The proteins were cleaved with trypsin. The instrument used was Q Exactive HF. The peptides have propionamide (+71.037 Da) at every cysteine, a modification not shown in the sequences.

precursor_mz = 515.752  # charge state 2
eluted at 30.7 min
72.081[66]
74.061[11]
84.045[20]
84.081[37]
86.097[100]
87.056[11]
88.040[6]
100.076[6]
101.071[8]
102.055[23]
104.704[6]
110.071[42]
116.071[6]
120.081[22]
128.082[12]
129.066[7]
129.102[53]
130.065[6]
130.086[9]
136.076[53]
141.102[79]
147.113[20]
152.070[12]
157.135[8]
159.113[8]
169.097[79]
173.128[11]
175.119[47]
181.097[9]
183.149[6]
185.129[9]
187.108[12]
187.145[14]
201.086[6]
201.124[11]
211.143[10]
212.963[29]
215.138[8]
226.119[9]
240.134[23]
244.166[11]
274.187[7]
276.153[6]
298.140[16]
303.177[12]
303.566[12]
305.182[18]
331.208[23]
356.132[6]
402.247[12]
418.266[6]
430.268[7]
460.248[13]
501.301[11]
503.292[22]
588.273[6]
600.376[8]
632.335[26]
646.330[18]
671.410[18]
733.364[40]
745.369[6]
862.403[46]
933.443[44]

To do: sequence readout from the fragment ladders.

Precursor m/z = 515.752, charge = 2+, neutral mass = 1029.489 Da.

In the y series, reading runs from the C-terminus and begins at water plus a proton (19.018):
y1 175.119: +156.101 = R
y2 274.187: +99.068 = V
y3 331.208: +57.021 = G
y4 460.248: +129.040 = E
y5 646.330: +186.082 = W
y6 733.364: +87.034 = S
y7 862.403: +129.039 = E
y8 933.443: +71.040 = A
From the final y ion to the whole peptide (MH+): 97.05 = P

b ladder, read from the N-terminal end, beginning with a proton (1.007):
b2 169.097: +168.090 = a mass that would fit A + P
b3 298.140: +129.043 = E

The spectrum matches PAESWEGVR, whose calculated mass is 1029.488 Da.

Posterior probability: 0.99
Peak assignments: {"y1": 175.119, "y2": 274.187, "y3": 331.208, "y4": 460.248, "y5": 646.330, "y6": 733.364, "y7": 862.403, "y8": 933.443, "b2": 169.097, "b3": 298.140, "a2": 141.102, "Imm-V": 72.081, "Imm-E-H2O": 84.045, "Imm-E": 102.055}